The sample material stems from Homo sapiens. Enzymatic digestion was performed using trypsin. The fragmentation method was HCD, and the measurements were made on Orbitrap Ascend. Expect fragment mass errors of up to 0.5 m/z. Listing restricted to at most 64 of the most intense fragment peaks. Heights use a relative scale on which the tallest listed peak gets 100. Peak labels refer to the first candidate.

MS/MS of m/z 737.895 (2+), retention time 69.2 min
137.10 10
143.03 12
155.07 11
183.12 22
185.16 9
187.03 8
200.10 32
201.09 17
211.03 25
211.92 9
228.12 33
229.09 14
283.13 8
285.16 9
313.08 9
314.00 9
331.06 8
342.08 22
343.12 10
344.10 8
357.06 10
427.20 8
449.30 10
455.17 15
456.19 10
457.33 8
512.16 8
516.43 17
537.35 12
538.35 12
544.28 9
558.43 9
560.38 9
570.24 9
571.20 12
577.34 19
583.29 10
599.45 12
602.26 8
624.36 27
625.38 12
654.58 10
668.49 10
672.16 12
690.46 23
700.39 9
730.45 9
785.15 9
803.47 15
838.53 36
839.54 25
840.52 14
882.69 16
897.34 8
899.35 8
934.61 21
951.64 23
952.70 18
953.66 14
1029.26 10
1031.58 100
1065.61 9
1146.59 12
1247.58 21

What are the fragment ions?
155.07: y1, 449.30: y3, 577.34: y4, 690.46: y5, 803.47: y6, 934.61: y7, 1031.58: y8, 516.43: y8^2, 1146.59: y9, 1247.58: y10, 624.36: y10^2, 228.12: b2, 137.10: y1-18, 285.16: y2-17, 211.03: b2-17, 427.20: b4-17, 200.10: a2

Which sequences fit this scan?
{"LNTDPMLLQFFK(+8)": "99%"}

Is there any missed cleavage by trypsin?
Count: 0.

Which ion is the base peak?
m/z 1031.58 is y8: the last 8 residues (PMLLQFFK), charge 1+.